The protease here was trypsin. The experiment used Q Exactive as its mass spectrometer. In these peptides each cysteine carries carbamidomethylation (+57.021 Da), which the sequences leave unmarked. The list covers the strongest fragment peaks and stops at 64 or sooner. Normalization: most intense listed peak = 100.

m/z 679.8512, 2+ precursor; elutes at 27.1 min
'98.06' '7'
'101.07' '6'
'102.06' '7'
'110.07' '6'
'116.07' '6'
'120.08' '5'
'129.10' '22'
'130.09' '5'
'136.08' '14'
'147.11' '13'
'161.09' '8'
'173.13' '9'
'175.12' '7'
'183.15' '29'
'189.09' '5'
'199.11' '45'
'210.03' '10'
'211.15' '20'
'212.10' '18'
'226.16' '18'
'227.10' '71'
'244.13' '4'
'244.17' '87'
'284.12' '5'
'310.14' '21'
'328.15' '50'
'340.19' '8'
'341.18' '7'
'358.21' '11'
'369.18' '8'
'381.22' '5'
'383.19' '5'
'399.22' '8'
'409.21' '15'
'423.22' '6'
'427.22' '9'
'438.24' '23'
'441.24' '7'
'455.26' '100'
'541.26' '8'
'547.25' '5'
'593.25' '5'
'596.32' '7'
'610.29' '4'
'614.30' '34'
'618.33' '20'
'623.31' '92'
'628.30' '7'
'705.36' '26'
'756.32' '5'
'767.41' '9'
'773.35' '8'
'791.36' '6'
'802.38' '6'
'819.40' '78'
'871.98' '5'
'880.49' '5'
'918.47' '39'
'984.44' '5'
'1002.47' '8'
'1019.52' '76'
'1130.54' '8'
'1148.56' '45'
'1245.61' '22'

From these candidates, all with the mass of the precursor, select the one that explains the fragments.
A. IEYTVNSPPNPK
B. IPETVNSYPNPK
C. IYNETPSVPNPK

B fits best.

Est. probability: 99%
Peak assignments: 102.06 immonium E, 129.10 y1-18, 130.09 y1-17, 136.08 immonium Y, 147.11 y1, 183.15 a2, 199.11 PE-28 internal, 211.15 b2, 212.10 PN internal, 226.16 y2-18, 227.10 PE internal, 244.17 y2, 310.14 PET-18 internal, 328.15 PET internal, 340.19 b3, 341.18 y3-17, 358.21 y3, 423.22 b4-18, 427.22 PETV internal, 438.24 y4-17, 441.24 b4, 455.26 y4, 541.26 PETVN internal, 614.30 y11-18^2+, 618.33 y5, 623.31 y11^2+, 628.30 PETVNS internal, 705.36 y6, 802.38 y7-17, 819.40 y7, 918.47 y8, 1019.52 y9, 1130.54 y10-18, 1148.56 y10, 1245.61 y11